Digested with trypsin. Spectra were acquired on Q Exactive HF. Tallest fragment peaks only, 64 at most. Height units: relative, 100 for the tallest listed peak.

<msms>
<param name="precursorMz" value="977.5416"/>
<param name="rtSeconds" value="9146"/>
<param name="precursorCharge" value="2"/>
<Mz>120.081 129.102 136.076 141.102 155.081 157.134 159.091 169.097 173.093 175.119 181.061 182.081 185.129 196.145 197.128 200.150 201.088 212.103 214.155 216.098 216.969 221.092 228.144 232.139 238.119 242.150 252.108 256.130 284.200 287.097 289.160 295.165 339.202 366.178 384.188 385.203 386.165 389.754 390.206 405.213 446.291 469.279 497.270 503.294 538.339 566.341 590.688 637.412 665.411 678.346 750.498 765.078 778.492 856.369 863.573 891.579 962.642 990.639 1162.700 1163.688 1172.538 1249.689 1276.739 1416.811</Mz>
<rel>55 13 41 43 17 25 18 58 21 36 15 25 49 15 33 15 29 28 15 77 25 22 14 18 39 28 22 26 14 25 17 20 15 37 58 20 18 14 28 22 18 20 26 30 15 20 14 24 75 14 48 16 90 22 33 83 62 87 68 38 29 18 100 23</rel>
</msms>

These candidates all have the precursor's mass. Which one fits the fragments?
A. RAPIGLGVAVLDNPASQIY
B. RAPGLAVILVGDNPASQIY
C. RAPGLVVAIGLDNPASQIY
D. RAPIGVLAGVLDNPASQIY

B

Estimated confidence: very strong, 99%
Peak identities:
y1: 182.081
y2: 295.165
y6: 678.346
b2: 228.144
b6: 566.341
b7: 665.411
b8: 778.492
b9: 891.579
b9++: 446.291
b10: 990.639
b12: 1162.700
b13: 1276.739
y3-H2O: 405.213
a2: 200.150
a7: 637.412
a8: 750.498
int(PAS-H2O): 238.119
int(GLA): 242.150
int(PAS): 256.130
int(GDN): 287.097
int(APGL): 339.202
int(PASQ): 384.188
int(VGDN): 386.165
int(PASQI): 497.270
immonium Y: 136.076